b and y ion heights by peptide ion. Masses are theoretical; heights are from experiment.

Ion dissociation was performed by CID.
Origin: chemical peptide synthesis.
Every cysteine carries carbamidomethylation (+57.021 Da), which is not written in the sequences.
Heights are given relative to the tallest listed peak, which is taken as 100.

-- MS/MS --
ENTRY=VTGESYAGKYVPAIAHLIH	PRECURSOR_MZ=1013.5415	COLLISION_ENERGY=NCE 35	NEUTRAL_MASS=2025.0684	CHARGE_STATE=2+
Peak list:
> 382.245/2 (y3)
> 519.304/7 (y4)
> 590.341/9 (y5)
> 637.283/2 (b6)
> 659.885/1 (y12(2+))
> 703.425/4 (y6)
> 708.320/4 (b7)
> 718.875/3 (b14(2+))
> 754.393/3 (b15(2+))
> 765.341/3 (b8)
> 774.462/2 (y7)
> 776.935/2 (y14(2+))
> 820.451/13 (y15(2+))
> 822.923/47 (b16(2+))
> 871.515/55 (y8)
> 879.465/86 (b17(2+))
> 884.973/1 (y16(2+))
> 893.436/9 (b9)
> 913.483/9 (y17(2+))
> 936.007/100 (b18(2+))
> 964.007/3 (y18(2+))
> 970.583/13 (y9)
> 1056.500/12 (b10)
> 1133.647/24 (y10)
> 1155.568/44 (b11)
> 1252.621/2 (b12)
> 1261.742/5 (y11)
> 1318.763/13 (y12)
> 1323.658/3 (b13)
> 1389.800/8 (y13)
> 1436.742/13 (b14)
> 1507.779/12 (b15)
> 1644.838/4 (b16)
> 1757.922/7 (b17)
> 1871.006/3 (b18)

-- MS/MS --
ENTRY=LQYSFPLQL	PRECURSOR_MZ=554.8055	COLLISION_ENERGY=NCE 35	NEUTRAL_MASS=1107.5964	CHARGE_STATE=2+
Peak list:
> 242.150/4 (b2)
> 260.160/3 (y2)
> 373.245/1 (y3)
> 405.213/3 (b3)
> 470.297/100 (y4)
> 492.245/6 (b4)
> 617.366/6 (y5)
> 639.314/73 (b5)
> 704.398/3 (y6)
> 736.366/2 (b6)
> 849.451/7 (b7)
> 867.461/2 (y7)
> 977.509/9 (b8)

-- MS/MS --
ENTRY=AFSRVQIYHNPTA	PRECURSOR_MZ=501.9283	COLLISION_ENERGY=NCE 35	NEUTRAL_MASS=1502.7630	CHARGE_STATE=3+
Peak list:
> 191.103/9 (y2)
> 219.113/8 (b2)
> 288.155/2 (y3)
> 345.190/5 (b6(2+))
> 402.198/7 (y4)
> 462.246/2 (b4)
> 472.235/100 (y8(2+))
> 483.264/13 (b8(2+))
> 551.793/2 (b9(2+))
> 561.314/2 (b5)
> 599.820/4 (y10(2+))
> 608.815/16 (b10(2+))
> 643.336/42 (y11(2+))
> 657.341/4 (b11(2+))
> 689.373/4 (b6)
> 702.321/4 (y6)
> 707.865/84 (b12(2+))
> 716.870/5 (y12(2+))
> 802.457/2 (b7)
> 815.405/3 (y7)

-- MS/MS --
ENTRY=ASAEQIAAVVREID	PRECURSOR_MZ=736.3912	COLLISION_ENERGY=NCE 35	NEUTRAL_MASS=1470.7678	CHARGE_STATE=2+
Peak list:
> 247.129/2 (y2)
> 359.156/2 (b4)
> 376.171/3 (y3)
> 487.215/3 (b5)
> 532.273/57 (y4)
> 548.809/19 (b11(2+))
> 557.317/1 (y10(2+))
> 600.299/19 (b6)
> 613.330/93 (b12(2+))
> 631.341/47 (y5)
> 657.357/6 (y12(2+))
> 669.872/100 (b13(2+))
> 671.336/23 (b7)
> 700.873/3 (y13(2+))
> 730.409/8 (y6)
> 742.373/6 (b8)
> 801.446/26 (y7)
> 841.441/39 (b9)
> 872.484/35 (y8)
> 940.510/45 (b10)
> 985.568/9 (y9)
> 1096.611/18 (b11)
> 1113.626/5 (y10)
> 1225.654/36 (b12)

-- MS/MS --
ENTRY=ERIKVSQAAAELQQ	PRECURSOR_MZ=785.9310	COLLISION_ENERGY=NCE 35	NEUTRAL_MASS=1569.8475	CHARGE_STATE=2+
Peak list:
> 275.135/8 (y2)
> 286.151/6 (b2)
> 388.219/12 (y3)
> 399.235/5 (b3)
> 456.767/4 (b8(2+))
> 492.285/2 (b9(2+))
> 517.262/6 (y4)
> 527.330/19 (b4)
> 586.817/2 (y11(2+))
> 588.299/8 (y5)
> 592.325/16 (b11(2+))
> 626.398/29 (b5)
> 643.359/2 (y12(2+))
> 648.867/30 (b12(2+))
> 659.336/11 (y6)
> 712.896/80 (b13(2+))
> 713.430/100 (b6)
> 721.410/31 (y13(2+))
> 730.373/8 (y7)
> 841.489/21 (b7)
> 858.432/3 (y8)
> 912.526/28 (b8)
> 945.464/14 (y9)
> 983.563/42 (b9)
> 1044.532/4 (y10)
> 1054.600/42 (b10)
> 1172.627/4 (y11)
> 1183.643/49 (b11)
> 1285.711/4 (y12)
> 1296.727/50 (b12)
> 1424.786/9 (b13)

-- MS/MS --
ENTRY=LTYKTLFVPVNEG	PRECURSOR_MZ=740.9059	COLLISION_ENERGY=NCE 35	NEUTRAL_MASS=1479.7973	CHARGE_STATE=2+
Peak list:
> 319.125/4 (y3)
> 506.297/1 (b4)
> 515.246/84 (y5)
> 552.308/3 (y10(2+))
> 581.847/1 (b10(2+))
> 607.345/2 (b5)
> 614.314/14 (y6)
> 633.840/2 (y11(2+))
> 638.869/4 (b11(2+))
> 684.364/2 (y12(2+))
> 703.390/20 (b12(2+))
> 720.429/6 (b6)
> 761.383/3 (y7)
> 867.497/14 (b7)
> 874.467/1 (y8)
> 966.566/100 (b8)
> 975.515/2 (y9)
> 1162.687/6 (b10)
> 1276.730/1 (b11)